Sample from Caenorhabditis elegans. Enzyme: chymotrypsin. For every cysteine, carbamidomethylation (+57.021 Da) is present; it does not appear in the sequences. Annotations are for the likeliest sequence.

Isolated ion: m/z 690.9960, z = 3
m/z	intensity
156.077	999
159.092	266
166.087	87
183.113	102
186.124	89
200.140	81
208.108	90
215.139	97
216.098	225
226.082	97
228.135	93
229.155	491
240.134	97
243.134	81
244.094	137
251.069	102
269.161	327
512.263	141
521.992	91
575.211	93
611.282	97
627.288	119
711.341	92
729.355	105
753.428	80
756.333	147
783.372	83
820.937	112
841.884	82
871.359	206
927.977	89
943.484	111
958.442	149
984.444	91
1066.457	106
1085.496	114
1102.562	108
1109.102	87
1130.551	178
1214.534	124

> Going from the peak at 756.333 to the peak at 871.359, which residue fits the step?
The peaks are 115.026 apart, matching aspartate (D) with residue mass 115.027.

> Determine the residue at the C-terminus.
H = histidine.

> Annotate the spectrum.
156.077: y1 | 269.161: y2 | 512.263: y4 | 627.288: y5 | 756.333: y6 | 871.359: y7 | 984.444: y8 | 1085.496: y9 | 1214.534: y10 | 729.355: b6 | 841.884: y14-NH3 2+ | 611.282: b5-NH3 | 711.341: b6-H2O | 215.139: int TI | 216.098: int NE-CO | 226.082: int NE-H2O | 244.094: int NE | 159.092: imm. W

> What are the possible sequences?
KNEQQTKETIDEDGWLH (99%)

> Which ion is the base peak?
m/z 156.077 represents y1, namely the last residue (H), charge 1+.

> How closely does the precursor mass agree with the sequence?
Using the theoretical m/z of 690.9957, one obtains an error of +0.4 ppm.